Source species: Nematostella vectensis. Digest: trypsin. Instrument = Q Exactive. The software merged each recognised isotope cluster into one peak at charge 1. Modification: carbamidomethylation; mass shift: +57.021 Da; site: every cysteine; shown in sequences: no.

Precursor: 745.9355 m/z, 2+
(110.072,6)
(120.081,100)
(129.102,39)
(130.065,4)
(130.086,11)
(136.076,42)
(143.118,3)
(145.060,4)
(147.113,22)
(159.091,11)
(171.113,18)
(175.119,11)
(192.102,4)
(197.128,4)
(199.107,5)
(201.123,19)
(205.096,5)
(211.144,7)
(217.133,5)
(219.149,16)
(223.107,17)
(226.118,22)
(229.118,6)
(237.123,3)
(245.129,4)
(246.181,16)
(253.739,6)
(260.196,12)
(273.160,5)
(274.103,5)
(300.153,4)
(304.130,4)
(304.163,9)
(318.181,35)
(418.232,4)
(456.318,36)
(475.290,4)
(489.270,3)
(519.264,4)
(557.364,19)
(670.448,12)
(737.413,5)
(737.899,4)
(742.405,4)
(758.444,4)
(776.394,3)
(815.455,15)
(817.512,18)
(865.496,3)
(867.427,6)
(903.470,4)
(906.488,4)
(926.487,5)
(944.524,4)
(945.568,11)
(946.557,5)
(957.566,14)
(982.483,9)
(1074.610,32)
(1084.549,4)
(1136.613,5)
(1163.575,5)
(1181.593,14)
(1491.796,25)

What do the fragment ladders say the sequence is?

For the precursor at m/z 745.9355 in charge state 2+, the neutral mass is 1489.856 Da.

y series, reading in from the C-terminus, initial value water plus a proton (19.018):
y1 147.113: +128.095 = K
y2 246.181: +99.068 = V
y4 456.318: +210.137 = a gap (could be L/I + P, in either order)
y5 557.364: +101.046 = T
y6 670.448: +113.084 = L/I
y7 817.512: +147.064 = F
y8 945.568: +128.056 = Q
y9 1074.610: +129.042 = E
Step from the last y ion to MH+: 416.25 = a stretch of undetermined residues

The b series goes from the N-terminus, and its starting value is a proton (1.007):
b2 171.113: +170.106 = a gap (could be A + V, or G + L/I, in either order)
b3 318.181: +147.068 = F

b 318.181 plus y 1074.610 differs from the neutral mass plus two protons by 99.08 = V

That gives (170.106 Da)FVEQFLT(210.137 Da)VK; these steps do not settle the rest. Leu and Ile weigh the same, so both are written L.

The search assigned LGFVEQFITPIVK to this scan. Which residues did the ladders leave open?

LG accounts for the 170.106 gap (calc. 170.106).
PI accounts for the 210.137 gap (calc. 210.137).
The whole peptide comes to 1489.854 Da, against 1489.856 measured.

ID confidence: 99%
Matched peaks:
ion	m/z
y1	147.113
y2	246.181
y4	456.318
y5	557.364
y6	670.448
y7	817.512
y8	945.568
y9	1074.610
b2	171.113
b3	318.181
y1-H2O	129.102
y1-NH3	130.086
a2	143.118
precursor-NH3++	737.413
internal TP	199.107
internal VE-CO	201.123
internal GF	205.096
internal PI	211.144
internal VE	229.118
internal GFV	304.163
imm. F	120.081